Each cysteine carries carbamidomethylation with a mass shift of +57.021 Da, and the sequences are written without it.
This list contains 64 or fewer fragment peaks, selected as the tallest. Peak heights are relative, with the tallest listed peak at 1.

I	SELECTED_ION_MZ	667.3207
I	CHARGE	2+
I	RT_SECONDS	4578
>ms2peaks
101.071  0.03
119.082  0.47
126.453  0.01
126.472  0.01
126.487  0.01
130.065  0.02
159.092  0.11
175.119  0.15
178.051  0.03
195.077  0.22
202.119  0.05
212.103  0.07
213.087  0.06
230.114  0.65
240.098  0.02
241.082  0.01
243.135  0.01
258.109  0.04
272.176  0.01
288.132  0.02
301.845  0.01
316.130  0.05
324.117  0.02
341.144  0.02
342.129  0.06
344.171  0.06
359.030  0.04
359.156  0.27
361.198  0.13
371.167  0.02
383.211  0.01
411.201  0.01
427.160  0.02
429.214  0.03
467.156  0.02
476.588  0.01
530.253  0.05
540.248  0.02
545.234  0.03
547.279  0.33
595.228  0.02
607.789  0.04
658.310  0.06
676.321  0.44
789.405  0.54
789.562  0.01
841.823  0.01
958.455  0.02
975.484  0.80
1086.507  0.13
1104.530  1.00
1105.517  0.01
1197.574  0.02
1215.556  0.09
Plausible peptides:
1) TQEWLEWWR: 99%
PTMs: none | Molecular formula: C64H84N16O16 | Share of listed intensity explained: 84% | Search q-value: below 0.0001 | Protein match: 2',3'-cyclic-nucleotide 3'-phosphodiesterase (SMACR_03260, A0A8S9A1P6) | Protein positions: 132-140 | Neutral mass: 1332.627 Da
Fragment assignments: {"y(1)": 175.12, "y(2)": 361.20, "y(3)": 547.28, "y(4)": 676.32, "y(5)": 789.41, "y(6)": 975.48, "y(7)": 1104.53, "b(2)": 230.11, "b(3)": 359.16, "b(4)": 545.23, "y(2)-NH3": 344.17, "y(3)-NH3": 530.25, "y(4)-H2O": 658.31, "y(6)-NH3": 958.46, "y(7)-H2O": 1086.51, "y(8)-NH3": 1215.56, "y(8)-H2O²⁺": 607.79, "b(2)-H2O": 212.10, "b(2)-NH3": 213.09, "b(3)-H2O": 341.14, "b(3)-NH3": 342.13, "a(2)": 202.12, "internal QE-H2O": 240.10, "internal LE": 243.14, "internal QE": 258.11, "internal EW-CO": 288.13, "internal EW": 316.13, "internal EWL-H2O": 411.20, "internal EWL": 429.21, "Q immonium": 101.07, "W immonium": 159.09}

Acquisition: Species of origin: Sordaria macrospora. Sample conditions: strain: R19027 (wild type); genotype: wild type; genome: PRJNA391581; material: mycelium; time: 7 days; medium: BMM liquid medium; method: trypsin digestion, pH 8. Protease for the digest: trypsin.